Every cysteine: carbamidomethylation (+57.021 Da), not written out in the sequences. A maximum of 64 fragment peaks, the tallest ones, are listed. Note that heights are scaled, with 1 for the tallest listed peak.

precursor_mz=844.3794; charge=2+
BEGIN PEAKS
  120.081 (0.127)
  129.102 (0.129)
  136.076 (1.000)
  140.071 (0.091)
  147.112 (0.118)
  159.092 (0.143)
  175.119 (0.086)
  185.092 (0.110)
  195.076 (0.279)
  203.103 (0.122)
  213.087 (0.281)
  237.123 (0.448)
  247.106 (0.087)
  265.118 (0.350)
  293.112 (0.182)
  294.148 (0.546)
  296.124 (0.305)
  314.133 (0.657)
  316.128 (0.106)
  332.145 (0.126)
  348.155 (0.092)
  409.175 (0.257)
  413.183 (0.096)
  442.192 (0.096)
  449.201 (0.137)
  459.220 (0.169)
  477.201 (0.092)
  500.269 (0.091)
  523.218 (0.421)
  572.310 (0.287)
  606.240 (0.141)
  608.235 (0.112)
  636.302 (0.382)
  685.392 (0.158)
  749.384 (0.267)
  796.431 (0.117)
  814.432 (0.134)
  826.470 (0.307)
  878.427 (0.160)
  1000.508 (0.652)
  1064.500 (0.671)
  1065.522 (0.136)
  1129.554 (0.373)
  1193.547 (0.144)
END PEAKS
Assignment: ETTYEWELLNDM(+15.99)K [99%]
Share of listed intensity explained: 78%; Backbone bonds with an ion: 10 of 12; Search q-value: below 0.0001; Protein match: Endoplasmin homolog (LOC101265819, A0A3Q7GBI5); Residues: 337-349; Precursor neutral mass: 1686.744 Da; Order not fixed by the main ion series: E1-T3
Labelled peaks: y1 (147.112); y2 (294.148); y3 (409.175); y4 (523.218); y5 (636.302); y6 (749.384); y7 (878.427); y8 (1064.500); y9 (1193.547); b3 (332.145); y1-H2O (129.102); y4-CH4SO (459.220); y6-CH4SO (685.392); y7-CH4SO (814.432); y8-CH4SO (1000.508); y9-CH4SO (1129.554); b2-H2O (213.087); b3-H2O (314.133); b4-H2O (477.201); b5-H2O (606.240); a2 (203.103); internal TY-CO (237.123); internal TY-H2O (247.106); internal TY (265.118); internal YE (293.112); internal EW (316.128); internal YEWE (608.235); imm(Y) (136.076); imm(W) (159.092)

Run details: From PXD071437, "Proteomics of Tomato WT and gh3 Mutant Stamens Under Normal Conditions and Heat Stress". The sample was sourced from Solanum lycopersicum. Stamens ground, lysed in SDT buffer, FASP tryptic digestion, nano-UPLC coupled to Q Exactive Plus orbitrap mass spectrometer. Sample details: strain: Micro-Tom; material: stamens from 10 mm floral buds. Digestion of the proteins employed trypsin.